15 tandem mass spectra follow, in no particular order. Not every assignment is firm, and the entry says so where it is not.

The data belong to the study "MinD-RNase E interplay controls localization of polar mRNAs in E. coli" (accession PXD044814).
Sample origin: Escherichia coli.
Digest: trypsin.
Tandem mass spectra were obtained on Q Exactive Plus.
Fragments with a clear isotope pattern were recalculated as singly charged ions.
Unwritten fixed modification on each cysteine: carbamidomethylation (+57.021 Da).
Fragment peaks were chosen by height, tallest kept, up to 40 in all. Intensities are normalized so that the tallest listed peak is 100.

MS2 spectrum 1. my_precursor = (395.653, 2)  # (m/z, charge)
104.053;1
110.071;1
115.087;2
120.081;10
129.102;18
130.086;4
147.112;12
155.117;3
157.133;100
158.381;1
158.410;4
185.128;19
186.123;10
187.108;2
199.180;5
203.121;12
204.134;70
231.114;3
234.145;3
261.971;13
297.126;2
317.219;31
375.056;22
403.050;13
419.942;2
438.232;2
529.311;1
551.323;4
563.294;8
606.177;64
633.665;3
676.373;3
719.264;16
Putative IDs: unknown

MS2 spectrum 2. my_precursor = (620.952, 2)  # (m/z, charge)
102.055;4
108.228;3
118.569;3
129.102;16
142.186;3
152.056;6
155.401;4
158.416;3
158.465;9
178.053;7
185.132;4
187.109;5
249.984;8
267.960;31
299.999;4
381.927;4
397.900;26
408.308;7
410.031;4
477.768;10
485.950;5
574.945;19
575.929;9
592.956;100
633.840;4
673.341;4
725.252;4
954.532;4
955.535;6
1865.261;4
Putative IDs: not identified

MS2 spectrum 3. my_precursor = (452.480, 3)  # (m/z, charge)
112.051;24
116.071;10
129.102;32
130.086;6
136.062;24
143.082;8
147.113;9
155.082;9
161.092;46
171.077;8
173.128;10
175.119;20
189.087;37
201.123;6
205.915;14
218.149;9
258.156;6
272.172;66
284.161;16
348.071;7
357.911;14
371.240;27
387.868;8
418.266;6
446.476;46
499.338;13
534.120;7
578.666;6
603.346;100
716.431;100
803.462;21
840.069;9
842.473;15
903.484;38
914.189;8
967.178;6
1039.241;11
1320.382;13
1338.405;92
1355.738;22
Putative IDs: unidentified

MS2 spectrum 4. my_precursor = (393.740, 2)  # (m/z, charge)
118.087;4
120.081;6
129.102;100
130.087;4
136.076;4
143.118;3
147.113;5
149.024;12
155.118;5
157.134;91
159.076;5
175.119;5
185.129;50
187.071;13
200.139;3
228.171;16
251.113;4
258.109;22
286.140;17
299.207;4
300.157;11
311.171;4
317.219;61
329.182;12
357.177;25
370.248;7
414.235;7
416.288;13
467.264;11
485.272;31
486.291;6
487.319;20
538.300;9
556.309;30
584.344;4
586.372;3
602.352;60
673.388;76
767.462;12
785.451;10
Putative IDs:
1. IADAVKAV, probability 95%
Backbone bonds with an ion: 6 of 7
Fragment annotation:
118.087;4 y1
120.081;6 none
129.102;100 none
130.087;4 none
136.076;4 none
143.118;3 none
147.113;5 none
149.024;12 none
155.118;5 none
157.134;91 a2
159.076;5 int AD-CO
175.119;5 none
185.129;50 b2
187.071;13 int AD
200.139;3 int KA
228.171;16 int VK
251.113;4 none
258.109;22 int ADA
286.140;17 int DAV
299.207;4 y3-H2O
300.157;11 b3
311.171;4 none
317.219;61 y3
329.182;12 none
357.177;25 int ADAV
370.248;7 int AVKA
414.235;7 int DAVK
416.288;13 y4
467.264;11 none
485.272;31 none
486.291;6 none
487.319;20 none
538.300;9 none
556.309;30 none
584.344;4 y6-H2O
586.372;3 none
602.352;60 y6
673.388;76 y7
767.462;12 none
785.451;10 none

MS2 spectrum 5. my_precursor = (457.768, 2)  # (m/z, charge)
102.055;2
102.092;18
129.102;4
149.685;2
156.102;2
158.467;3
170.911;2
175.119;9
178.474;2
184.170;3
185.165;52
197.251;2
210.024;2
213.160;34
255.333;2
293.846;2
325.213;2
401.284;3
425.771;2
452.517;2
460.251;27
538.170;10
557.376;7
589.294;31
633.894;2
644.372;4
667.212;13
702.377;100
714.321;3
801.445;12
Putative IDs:
1. IVIEGVER, probability 95%
Backbone bonds with an ion: 5 of 7
Fragment annotation:
102.055;2 Imm-E
102.092;18 none
129.102;4 none
149.685;2 none
156.102;2 none
158.467;3 none
170.911;2 none
175.119;9 y1
178.474;2 none
184.170;3 none
185.165;52 a2
197.251;2 none
210.024;2 none
213.160;34 b2
255.333;2 none
293.846;2 none
325.213;2 none
401.284;3 none
425.771;2 none
452.517;2 none
460.251;27 y4
538.170;10 none
557.376;7 none
589.294;31 y5
633.894;2 none
644.372;4 none
667.212;13 none
702.377;100 y6
714.321;3 none
801.445;12 y7

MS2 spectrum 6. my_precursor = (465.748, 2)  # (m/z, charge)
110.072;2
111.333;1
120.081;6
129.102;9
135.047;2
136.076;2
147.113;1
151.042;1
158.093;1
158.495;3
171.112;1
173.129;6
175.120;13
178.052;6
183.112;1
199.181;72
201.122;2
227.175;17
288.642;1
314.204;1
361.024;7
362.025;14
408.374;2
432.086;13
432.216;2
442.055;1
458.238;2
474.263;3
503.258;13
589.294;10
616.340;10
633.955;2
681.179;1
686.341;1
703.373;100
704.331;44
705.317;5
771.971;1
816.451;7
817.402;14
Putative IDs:
1. LLDDAVER, probability 90%
Backbone bonds with an ion: 5 of 7
Fragment annotation:
110.072;2 none
111.333;1 none
120.081;6 none
129.102;9 none
135.047;2 none
136.076;2 none
147.113;1 none
151.042;1 none
158.093;1 y1-NH3
158.495;3 none
171.112;1 int AV
173.129;6 none
175.120;13 y1
178.052;6 none
183.112;1 none
199.181;72 a2
201.122;2 none
227.175;17 b2
288.642;1 none
314.204;1 a3
361.024;7 none
362.025;14 none
408.374;2 none
432.086;13 none
432.216;2 none
442.055;1 none
458.238;2 none
474.263;3 y4
503.258;13 none
589.294;10 y5
616.340;10 none
633.955;2 none
681.179;1 none
686.341;1 none
703.373;100 none
704.331;44 y6
705.317;5 none
771.971;1 none
816.451;7 none
817.402;14 y7

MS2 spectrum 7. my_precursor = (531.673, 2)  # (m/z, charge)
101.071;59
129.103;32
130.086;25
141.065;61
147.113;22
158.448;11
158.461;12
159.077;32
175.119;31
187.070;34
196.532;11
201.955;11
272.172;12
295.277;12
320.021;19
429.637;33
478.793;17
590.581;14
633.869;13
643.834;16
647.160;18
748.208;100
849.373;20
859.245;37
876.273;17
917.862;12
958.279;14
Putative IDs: no reliable match

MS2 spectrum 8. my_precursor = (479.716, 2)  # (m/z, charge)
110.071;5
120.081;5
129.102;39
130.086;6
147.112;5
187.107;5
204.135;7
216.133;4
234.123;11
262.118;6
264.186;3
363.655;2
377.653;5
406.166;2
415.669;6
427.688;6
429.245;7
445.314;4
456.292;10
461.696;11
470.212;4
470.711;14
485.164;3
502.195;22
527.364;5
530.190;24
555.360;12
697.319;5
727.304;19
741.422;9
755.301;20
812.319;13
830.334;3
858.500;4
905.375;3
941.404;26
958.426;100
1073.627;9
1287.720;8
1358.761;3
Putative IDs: none found

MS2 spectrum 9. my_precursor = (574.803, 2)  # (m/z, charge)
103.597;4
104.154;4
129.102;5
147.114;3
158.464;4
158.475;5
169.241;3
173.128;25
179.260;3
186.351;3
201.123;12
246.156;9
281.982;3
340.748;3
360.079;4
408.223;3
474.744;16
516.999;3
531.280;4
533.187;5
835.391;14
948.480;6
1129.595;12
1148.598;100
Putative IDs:
1. SLIEKEGNMK, probability 90%
Backbone bonds with an ion: 4 of 9
Fragment annotation:
103.597;4 none
104.154;4 none
129.102;5 y1-H2O
147.114;3 y1
158.464;4 none
158.475;5 none
169.241;3 none
173.128;25 a2
179.260;3 none
186.351;3 none
201.123;12 b2
246.156;9 none
281.982;3 none
340.748;3 none
360.079;4 none
408.223;3 none
474.744;16 y8^2+
516.999;3 none
531.280;4 y9^2+
533.187;5 none
835.391;14 y7
948.480;6 y8
1129.595;12 none
1148.598;100 parent

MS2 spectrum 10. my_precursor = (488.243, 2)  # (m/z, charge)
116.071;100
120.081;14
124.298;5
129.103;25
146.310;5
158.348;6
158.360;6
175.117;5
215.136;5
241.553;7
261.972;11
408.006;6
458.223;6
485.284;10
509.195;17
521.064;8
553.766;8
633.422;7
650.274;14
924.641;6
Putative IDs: no reliable match

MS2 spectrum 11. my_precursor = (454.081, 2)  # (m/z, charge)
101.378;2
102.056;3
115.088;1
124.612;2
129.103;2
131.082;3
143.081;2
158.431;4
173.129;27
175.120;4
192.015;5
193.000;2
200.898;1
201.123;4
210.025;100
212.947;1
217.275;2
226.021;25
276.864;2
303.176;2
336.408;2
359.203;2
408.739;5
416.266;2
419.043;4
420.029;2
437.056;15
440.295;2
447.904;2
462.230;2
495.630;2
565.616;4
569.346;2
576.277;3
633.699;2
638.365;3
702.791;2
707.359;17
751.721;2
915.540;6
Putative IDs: unassigned

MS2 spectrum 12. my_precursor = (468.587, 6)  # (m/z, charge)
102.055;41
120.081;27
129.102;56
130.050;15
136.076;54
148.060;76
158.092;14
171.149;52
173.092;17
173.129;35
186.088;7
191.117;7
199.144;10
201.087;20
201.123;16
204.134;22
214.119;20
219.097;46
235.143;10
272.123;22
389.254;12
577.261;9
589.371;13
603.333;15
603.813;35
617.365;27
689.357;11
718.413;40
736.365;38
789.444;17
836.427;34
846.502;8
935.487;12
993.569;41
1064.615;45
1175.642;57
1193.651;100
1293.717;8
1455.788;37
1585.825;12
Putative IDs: unassigned

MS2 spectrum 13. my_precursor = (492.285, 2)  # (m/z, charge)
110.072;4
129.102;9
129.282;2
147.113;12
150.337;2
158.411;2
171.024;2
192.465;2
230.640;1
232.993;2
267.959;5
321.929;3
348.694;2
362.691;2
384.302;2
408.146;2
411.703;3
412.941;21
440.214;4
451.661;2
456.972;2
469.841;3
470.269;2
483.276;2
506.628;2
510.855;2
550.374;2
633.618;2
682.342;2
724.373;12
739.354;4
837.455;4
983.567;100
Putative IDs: no confident match

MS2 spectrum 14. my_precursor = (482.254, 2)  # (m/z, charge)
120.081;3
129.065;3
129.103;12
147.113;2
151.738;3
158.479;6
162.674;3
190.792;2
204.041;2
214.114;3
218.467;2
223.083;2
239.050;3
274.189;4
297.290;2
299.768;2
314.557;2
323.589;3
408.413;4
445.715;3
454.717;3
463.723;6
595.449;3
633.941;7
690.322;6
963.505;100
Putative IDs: unassigned

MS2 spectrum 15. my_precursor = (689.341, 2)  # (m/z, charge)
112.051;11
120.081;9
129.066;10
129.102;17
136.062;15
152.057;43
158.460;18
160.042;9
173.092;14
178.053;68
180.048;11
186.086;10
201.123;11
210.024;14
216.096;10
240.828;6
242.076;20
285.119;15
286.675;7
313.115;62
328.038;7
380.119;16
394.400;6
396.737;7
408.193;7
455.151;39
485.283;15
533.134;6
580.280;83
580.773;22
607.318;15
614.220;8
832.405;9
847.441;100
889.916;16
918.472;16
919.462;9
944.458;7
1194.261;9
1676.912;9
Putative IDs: unidentified